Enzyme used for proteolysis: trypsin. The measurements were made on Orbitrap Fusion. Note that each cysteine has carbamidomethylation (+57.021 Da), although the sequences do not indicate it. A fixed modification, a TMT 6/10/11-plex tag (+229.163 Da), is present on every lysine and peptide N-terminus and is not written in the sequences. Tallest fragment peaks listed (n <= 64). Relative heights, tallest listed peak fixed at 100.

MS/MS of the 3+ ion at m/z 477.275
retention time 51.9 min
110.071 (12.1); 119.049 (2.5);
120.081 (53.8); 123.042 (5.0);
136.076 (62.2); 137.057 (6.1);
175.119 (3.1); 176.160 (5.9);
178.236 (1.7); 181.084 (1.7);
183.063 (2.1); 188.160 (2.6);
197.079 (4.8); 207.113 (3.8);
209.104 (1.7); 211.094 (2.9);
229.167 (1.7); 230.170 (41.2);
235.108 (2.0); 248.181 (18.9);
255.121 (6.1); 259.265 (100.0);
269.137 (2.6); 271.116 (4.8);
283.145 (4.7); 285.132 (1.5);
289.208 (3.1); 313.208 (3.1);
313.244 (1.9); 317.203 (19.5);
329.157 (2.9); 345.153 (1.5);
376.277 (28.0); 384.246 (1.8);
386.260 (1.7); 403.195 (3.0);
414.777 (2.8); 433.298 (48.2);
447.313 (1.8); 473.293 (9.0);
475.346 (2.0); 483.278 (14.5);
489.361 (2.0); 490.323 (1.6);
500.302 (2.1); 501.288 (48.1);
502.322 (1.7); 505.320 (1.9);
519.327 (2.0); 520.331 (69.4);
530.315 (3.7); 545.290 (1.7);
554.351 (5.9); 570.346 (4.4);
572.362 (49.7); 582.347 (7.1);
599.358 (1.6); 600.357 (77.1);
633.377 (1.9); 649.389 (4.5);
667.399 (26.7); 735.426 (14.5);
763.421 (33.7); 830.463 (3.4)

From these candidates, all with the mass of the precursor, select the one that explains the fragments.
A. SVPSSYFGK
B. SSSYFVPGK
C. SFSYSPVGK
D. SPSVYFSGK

D fits best.

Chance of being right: 99%
Peak labels: {"600.357": "b(4)", "520.331": "y(3)", "136.076": "Y immonium", "120.081": "F immonium", "572.362": "a(4)", "433.298": "y(2)", "501.288": "b(3)", "230.170": "cleaved tag", "763.421": "b(5)", "376.277": "y(1)", "667.399": "y(4)", "317.203": "b(1)", "735.426": "a(5)", "483.278": "b(3)-H2O", "473.293": "a(3)", "582.347": "b(4)-H2O", "649.389": "y(4)-H2O", "207.113": "internal FS-CO", "830.463": "y(5)", "289.208": "a(1)", "235.108": "internal FS", "386.260": "a(2)", "502.322": "y(3)-H2O"}